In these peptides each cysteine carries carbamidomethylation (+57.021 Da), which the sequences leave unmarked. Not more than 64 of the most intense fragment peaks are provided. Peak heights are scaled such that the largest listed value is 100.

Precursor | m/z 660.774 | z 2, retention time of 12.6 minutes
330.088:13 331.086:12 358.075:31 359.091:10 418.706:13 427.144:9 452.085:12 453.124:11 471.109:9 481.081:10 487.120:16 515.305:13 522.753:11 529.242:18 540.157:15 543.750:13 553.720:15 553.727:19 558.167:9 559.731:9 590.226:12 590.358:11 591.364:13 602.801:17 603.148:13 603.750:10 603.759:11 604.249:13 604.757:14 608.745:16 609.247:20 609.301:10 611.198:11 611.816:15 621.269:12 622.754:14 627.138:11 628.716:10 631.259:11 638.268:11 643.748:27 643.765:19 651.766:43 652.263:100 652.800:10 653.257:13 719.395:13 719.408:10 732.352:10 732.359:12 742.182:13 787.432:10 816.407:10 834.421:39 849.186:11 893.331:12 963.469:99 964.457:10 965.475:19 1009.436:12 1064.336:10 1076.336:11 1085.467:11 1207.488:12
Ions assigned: 834.421 is y6, 963.469 is y7 +E, 603.750 is y8++ +Y[Phospho], 358.075 is b2 +NY[Phospho], 487.120 is b3 +E, 816.407 is y6-H2O, 651.766 is p-H2O++, 652.263 is p-NH3++, 604.249 is y8++ M+1, 604.757 is y8++ M+2
Candidate peptides:
#1 NY[Phospho]EQKCRDK (fairly confident, 90%)
PTMs: phosphorylation on Y2
Elemental formula: C50H82N17O21PS
Source protein: Proline-serine-threonine phosphatase-interacting protein 2 (PSTPIP2, Q9H939)
Residues: 143-151
Measured neutral mass: 1319.533 Da
Order not shown by the fragments: Q4-K9

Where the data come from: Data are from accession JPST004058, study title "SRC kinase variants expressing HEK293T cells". Origin (species): Homo sapiens. Sample details: strain: HEK293T; material: cell lysate; extract: TiO2 phosphopeptide enrichment. Enzyme: trypsin.